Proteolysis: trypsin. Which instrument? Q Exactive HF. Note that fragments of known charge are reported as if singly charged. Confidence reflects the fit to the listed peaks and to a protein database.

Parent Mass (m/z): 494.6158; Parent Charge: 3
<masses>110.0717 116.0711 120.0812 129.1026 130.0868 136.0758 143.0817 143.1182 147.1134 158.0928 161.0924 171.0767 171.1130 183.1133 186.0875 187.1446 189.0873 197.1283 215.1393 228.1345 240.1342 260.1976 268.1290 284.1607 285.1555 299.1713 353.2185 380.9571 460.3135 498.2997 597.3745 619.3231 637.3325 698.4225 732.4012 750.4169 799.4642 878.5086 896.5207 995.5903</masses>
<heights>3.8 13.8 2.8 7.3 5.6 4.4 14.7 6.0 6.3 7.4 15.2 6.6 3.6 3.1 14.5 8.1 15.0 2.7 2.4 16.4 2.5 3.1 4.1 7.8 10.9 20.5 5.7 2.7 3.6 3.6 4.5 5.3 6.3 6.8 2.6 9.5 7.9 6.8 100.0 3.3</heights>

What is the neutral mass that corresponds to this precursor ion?
Neutral mass = 3 × (m/z − 1.00728) = 1480.826 Da.

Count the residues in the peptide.
Number of residues: 14.

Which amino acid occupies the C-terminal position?
Lysine, K.

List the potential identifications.
STLNAVPTTHSLLK, 0.99

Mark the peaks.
[(110.0717, "imm. H"), (129.1026, "y_1-H2O"), (130.0868, "y_1-NH3"), (143.1182, "internal-AV-CO"), (147.1134, "y_1"), (158.0928, "internal-NA-CO"), (161.0924, "a_2"), (171.0767, "b_2-H2O"), (171.1130, "internal-AV"), (186.0875, "internal-NA"), (187.1446, "y_3 2+"), (189.0873, "b_2"), (197.1283, "internal-VP"), (215.1393, "internal-TL"), (228.1345, "internal-LN"), (260.1976, "y_2"), (284.1607, "b_3-H2O"), (285.1555, "internal-NAV"), (299.1713, "internal-LNA"), (460.3135, "y_4"), (498.2997, "y_9 2+"), (597.3745, "y_5"), (637.3325, "internal-PTTHSL"), (698.4225, "y_6"), (799.4642, "y_7"), (878.5086, "y_8-H2O"), (896.5207, "y_8"), (995.5903, "y_9")]

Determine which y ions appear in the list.
y1, y2, y3, y4, y5, y6, y7, y8 and y9.

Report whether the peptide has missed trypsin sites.
It has none.

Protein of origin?
Protein transport protein SEC24 (BJF96_g10004, A0A2J8DY81), residues 231 to 244.

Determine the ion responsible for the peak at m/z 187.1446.
That's y_3 2+ at m/z 187.1446, in other words the last 3 residues (LLK), charge 2+.